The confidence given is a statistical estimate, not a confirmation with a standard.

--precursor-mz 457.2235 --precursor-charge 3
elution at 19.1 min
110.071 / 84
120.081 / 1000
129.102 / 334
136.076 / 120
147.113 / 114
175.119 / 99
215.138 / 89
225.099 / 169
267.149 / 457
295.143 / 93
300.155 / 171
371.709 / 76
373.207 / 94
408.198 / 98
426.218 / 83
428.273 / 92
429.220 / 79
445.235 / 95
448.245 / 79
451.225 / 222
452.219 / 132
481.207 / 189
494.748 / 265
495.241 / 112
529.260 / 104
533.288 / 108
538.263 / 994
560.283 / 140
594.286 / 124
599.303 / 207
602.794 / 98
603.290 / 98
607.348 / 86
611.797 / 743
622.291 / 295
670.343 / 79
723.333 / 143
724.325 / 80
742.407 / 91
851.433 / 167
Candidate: FFSHKELSSC(+57.02)K
Conf.: 99%
Runners-up: n/a
Theoretical neutral mass: 1368.6496 Da; Share of listed intensity explained: 69%; Bond coverage: 8 of 10; Neutral mass: 1368.649 Da; Residues whose order the peaks leave open: S8-C10
Fragment assignments: 110.071 imm. H; 120.081 imm. F; 129.102 y1-H2O; 147.113 y1; 225.099 internal SH; 267.149 a2; 295.143 b2; 408.198 y10 3+; 426.218 y7 2+; 445.235 b7 2+; 481.207 y4; 494.748 y8 2+; 529.260 y9-H2O 2+; 538.263 y9 2+; 594.286 y5; 602.794 y10-H2O 2+; 603.290 y10-NH3 2+; 611.797 y10 2+; 723.333 y6; 851.433 y7

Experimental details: The sample: run type: standard. Method used for fragmentation: HCD. Sample: chemically synthesised peptides.